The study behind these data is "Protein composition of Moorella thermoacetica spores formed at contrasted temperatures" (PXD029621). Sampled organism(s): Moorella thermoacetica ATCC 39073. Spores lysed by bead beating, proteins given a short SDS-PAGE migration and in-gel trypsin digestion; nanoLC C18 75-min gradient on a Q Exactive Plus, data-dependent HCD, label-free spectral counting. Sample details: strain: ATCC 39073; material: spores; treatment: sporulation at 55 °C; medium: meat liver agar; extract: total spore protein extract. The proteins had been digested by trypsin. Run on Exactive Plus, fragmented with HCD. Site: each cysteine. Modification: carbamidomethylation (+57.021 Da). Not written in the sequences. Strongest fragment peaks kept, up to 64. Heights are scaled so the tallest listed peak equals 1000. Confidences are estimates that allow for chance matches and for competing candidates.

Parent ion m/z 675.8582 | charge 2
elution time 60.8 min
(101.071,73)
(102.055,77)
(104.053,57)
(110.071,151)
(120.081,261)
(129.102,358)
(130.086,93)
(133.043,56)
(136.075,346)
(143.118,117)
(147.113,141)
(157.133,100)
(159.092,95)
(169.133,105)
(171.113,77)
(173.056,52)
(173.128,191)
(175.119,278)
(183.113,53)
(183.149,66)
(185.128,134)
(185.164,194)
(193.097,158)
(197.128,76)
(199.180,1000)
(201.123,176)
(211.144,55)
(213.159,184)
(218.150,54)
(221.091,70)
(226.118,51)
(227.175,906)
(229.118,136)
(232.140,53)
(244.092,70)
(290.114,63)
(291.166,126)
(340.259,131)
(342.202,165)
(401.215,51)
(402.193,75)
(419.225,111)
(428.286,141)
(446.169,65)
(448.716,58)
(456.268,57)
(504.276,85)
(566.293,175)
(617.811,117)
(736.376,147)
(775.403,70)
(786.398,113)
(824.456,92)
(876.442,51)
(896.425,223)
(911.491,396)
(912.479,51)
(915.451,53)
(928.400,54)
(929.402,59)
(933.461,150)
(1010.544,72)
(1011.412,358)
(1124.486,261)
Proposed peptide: LLIDCGLFQGSK (high, 99%)
Modifications: only the fixed ones
Calculated monoisotopic mass: 1349.7013 Da
Mass error: +0.4 ppm
Share of listed intensity explained: 42%
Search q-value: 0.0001
Neutral mass: 1349.702 Da
Identified fragments:
Imm-Q: 101.071
Imm-F: 120.081
y1-H2O: 129.102
y1-NH3: 130.086
Imm-C(cam): 133.043
y1: 147.113
a2: 199.180
b2: 227.175
y3: 291.166
b3: 340.259
internal-LID: 342.202
y4-H2O: 401.215
y4-NH3: 402.193
y4: 419.225
internal-IDCG: 446.169
y8(2+): 448.716
y5: 566.293
y8: 896.425